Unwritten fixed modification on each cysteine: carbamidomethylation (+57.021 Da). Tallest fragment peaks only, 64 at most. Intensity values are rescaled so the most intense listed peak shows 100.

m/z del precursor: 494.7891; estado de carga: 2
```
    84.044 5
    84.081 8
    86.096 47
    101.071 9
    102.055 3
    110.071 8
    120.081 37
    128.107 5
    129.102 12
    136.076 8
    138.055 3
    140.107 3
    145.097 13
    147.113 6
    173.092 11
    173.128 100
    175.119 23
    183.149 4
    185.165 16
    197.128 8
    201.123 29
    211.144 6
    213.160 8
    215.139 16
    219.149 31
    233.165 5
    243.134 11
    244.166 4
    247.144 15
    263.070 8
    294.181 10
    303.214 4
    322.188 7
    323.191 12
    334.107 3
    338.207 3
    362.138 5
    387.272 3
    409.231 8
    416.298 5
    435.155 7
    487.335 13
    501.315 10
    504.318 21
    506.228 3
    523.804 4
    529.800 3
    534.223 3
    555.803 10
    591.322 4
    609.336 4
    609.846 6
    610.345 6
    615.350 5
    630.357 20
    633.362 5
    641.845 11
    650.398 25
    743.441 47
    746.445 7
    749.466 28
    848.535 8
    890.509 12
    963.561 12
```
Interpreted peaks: y1 at 147.113; y2 at 294.181; y4 at 504.318; y5 at 633.362; y6 at 746.445; b2 at 243.134; y1-H2O at 129.102; y5-H2O at 615.350; b3-H2O at 338.207; a1 at 102.055; a2 at 215.139; imm. E-H2O at 84.044; imm. K-NH3 at 84.081; imm. L/I at 86.096; imm. F at 120.081
Peptide: ELLEPLFK
Estimated probability: 99%
Modifications: none
Precursor mass error: -0.4 ppm
Explained intensity: 25%
Bonds covered: 5 of 7
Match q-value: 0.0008
Organism: Homo sapiens
Neutral mass: 987.564 Da
Order taken from the database: E1-L2, P5-L6
Probably mixed in: TVTAM[Oxidation]DVVYALKR, 3+, precursor 494.94. Ions: y1 at 175.119; b2 at 201.123; y2 at 303.214; y3 at 416.298; y4 at 487.335; y5 at 650.398; y6 at 749.466; y7 at 848.535; y8 at 963.561

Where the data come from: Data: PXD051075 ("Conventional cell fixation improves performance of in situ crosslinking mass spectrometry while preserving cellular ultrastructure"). The study's record names Escherichia coli and Homo sapiens. Conditions of this sample: strain: A549; material: cells; treatment: no fixation; dose: 1 mM labeling reagent; time: 30 min labeling; medium: Ham's F-12K with 10% FBS. The protein sample was treated with trypsin for digestion. Tandem mass spectra were obtained on Orbitrap Eclipse by means of HCD fragmentation.